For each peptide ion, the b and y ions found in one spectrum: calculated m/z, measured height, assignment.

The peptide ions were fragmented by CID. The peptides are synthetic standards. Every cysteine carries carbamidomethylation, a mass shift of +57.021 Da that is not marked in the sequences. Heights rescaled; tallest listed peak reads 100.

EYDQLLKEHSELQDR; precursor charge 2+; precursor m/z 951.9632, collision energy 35
1728.807 / 27% b14
1485.722 / 3% b12
1372.638 / 10% b11
1367.728 / 13% y11
1254.644 / 43% y10
1243.595 / 3% b10
1156.563 / 17% b9
1141.560 / 90% y9
1019.504 / 23% b8
1013.465 / 100% y8
890.462 / 7% b7
887.442 / 43% y14²⁺
884.422 / 97% y7
864.907 / 3% b14²⁺
807.394 / 3% b13²⁺
805.910 / 20% y13²⁺
762.367 / 13% b6
748.397 / 73% y12²⁺
747.363 / 47% y6
684.367 / 7% y11²⁺
660.331 / 13% y5
649.283 / 13% b5
627.826 / 10% y10²⁺
571.283 / 7% y9²⁺
531.289 / 27% y4
418.204 / 7% y3
408.140 / 3% b3

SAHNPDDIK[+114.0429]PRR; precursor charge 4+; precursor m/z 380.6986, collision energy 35
555.804 / 4% y8²⁺
546.757 / 3% b9²⁺
507.231 / 10% b5
478.252 / 14% y11³⁺
454.573 / 21% y10³⁺
449.764 / 100% y6²⁺
449.225 / 6% b11³⁺
425.688 / 1% b8²⁺
410.178 / 15% b4
408.886 / 1% y9³⁺
392.251 / 26% y5²⁺
370.872 / 57% y8³⁺
369.146 / 10% b7²⁺
364.840 / 19% b9³⁺
335.709 / 16% y4²⁺
311.633 / 32% b6²⁺
300.179 / 3% y6³⁺
296.135 / 2% b3
261.836 / 4% y5³⁺
254.119 / 2% b5²⁺
214.640 / 3% y3²⁺
205.593 / 1% b4²⁺
159.076 / 1% b2

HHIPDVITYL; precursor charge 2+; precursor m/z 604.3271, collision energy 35
1076.552 / 5% b9
933.529 / 3% y8
913.489 / 67% b8
820.445 / 13% y7
812.441 / 82% b7
699.357 / 26% b6
538.780 / 100% b9²⁺
509.297 / 13% y4
457.248 / 36% b8²⁺
406.724 / 8% b7²⁺
396.213 / 26% y3
388.209 / 13% b3
295.165 / 51% y2
275.125 / 5% b2

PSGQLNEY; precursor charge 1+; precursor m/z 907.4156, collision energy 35
810.363 / 7% y7
726.342 / 100% b7
723.331 / 8% y6
666.309 / 5% y5
597.299 / 30% b6
538.251 / 5% y4
483.256 / 46% b5
425.167 / 2% y3
370.172 / 32% b4
311.124 / 2% y2

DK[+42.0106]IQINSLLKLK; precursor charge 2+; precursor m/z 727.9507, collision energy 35
1308.789 / 22% b11
1195.704 / 43% b10
1169.762 / 52% y10
1067.609 / 17% b9
1056.678 / 100% y9
954.525 / 9% b8
928.619 / 60% y8
841.441 / 5% b7
815.535 / 56% y7
754.409 / 3% b6
701.492 / 18% y6
670.437 / 67% y11²⁺
654.898 / 4% b11²⁺
640.366 / 18% b5
614.460 / 7% y5
598.356 / 4% b10²⁺
585.384 / 22% y10²⁺
534.308 / 2% b9²⁺
528.842 / 1% y9²⁺
527.282 / 12% b4
501.376 / 14% y4
408.271 / 11% y7²⁺
399.224 / 33% b3
388.292 / 16% y3
286.140 / 48% b2
260.197 / 32% y2

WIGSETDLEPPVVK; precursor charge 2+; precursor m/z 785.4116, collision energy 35
1423.710 / 5% b13
1383.737 / 1% y13
1324.642 / 7% b12
1270.652 / 72% y12
1213.631 / 6% y11
1128.521 / 1% b10
1126.599 / 9% y10
1031.468 / 38% b9
997.556 / 25% y9
902.425 / 8% b8
896.509 / 14% y8
692.372 / 3% y13²⁺
674.314 / 2% b6
668.398 / 20% y6
635.830 / 2% y12²⁺
573.267 / 5% b5
539.355 / 100% y5
444.224 / 2% b4
442.302 / 3% y4
357.192 / 2% b3
300.171 / 7% b2
246.181 / 2% y2

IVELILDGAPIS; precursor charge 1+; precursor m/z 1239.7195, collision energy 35
1134.677 / 13% b11
1021.593 / 3% b10
924.540 / 100% b9
853.503 / 5% b8
796.482 / 5% b7
681.455 / 3% b6
672.356 / 2% y7
568.370 / 3% b5
455.286 / 2% b4

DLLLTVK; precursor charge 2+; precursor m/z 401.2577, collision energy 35
573.397 / 100% y5
460.313 / 26% y4
455.286 / 4% b4
347.229 / 8% y3
342.202 / 14% b3
246.181 / 1% y2
229.118 / 40% b2

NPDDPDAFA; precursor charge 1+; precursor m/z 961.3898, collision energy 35
872.342 / 100% b8
847.347 / 21% y8
750.294 / 1% y7
725.274 / 39% b7
654.237 / 7% b6
635.267 / 10% y6
520.240 / 22% y5
442.157 / 6% b4

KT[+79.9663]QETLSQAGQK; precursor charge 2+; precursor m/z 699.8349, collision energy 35
1270.568 / 26% y11
1252.557 / 19% b11
1124.498 / 4% b10
1089.553 / 68% y10
1067.477 / 12% b9
996.440 / 11% b8
961.495 / 48% y9
868.381 / 6% b7
832.452 / 68% y8
781.349 / 26% b6
731.405 / 40% y7
668.265 / 17% b5
635.787 / 14% y11²⁺
626.782 / 16% b11²⁺
618.321 / 100% y6
567.217 / 18% b4
562.753 / 3% b10²⁺
545.280 / 5% y10²⁺
534.242 / 6% b9²⁺
531.289 / 20% y5
498.724 / 2% b8²⁺
481.251 / 1% y9²⁺
438.175 / 2% b3
434.694 / 3% b7²⁺
416.730 / 2% y8²⁺
403.230 / 32% y4
332.193 / 25% y3
310.116 / 23% b2
275.171 / 3% y2

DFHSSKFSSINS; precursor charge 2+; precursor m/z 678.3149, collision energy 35
1136.537 / 36% b10
1093.527 / 4% y10
1023.453 / 8% b9
956.468 / 55% y9
936.421 / 15% b8
869.436 / 22% y8
849.389 / 8% b7
782.404 / 9% y7
702.321 / 9% b6
654.309 / 9% y6
625.794 / 54% b11²⁺
620.801 / 55% y11²⁺
574.226 / 6% b5
568.772 / 16% b10²⁺
547.267 / 100% y10²⁺
512.230 / 6% b9²⁺
507.241 / 5% y5
487.194 / 13% b4
468.714 / 5% b8²⁺
425.198 / 1% b7²⁺
420.209 / 3% y4
400.162 / 25% b3
333.177 / 2% y3
220.093 / 9% y2